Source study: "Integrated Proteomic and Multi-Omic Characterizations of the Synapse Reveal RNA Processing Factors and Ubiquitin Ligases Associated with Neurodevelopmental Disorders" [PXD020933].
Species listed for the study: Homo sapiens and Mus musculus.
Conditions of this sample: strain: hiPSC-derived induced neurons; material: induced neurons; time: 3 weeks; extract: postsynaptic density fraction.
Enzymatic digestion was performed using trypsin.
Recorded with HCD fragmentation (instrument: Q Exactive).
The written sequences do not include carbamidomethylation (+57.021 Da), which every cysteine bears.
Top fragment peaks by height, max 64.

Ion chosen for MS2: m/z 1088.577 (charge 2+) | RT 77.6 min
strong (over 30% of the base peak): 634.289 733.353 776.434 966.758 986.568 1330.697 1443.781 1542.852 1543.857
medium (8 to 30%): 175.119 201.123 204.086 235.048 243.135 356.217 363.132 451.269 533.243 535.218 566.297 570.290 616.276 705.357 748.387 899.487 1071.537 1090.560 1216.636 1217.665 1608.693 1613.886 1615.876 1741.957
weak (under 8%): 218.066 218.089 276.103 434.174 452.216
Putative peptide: VTSM(+15.99)QAVINETPLPIDLYR 99%
Chemical formula: C96H158N24O31S; Calculated mass: 2175.1246 Da; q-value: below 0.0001; Neutral mass: 2175.139 Da
Annotation: y1+ 175.119; b2+ 201.123; int(M(+15.99)Q) 276.103; int(SM(+15.99)Q) 363.132; int(SM(+15.99)QA) 434.174; y3+ 451.269; y4+ 566.297; b6-CH4SO+ 570.290; b6-H2O+ 616.276; b6+ 634.289; a7+ 705.357; b7+ 733.353; y6+ 776.434; y8+ 986.568; y11+ 1330.697; y12+ 1443.781; y13+ 1542.852; y13+ M+1 1543.857; y14+ 1613.886; y15+ 1741.957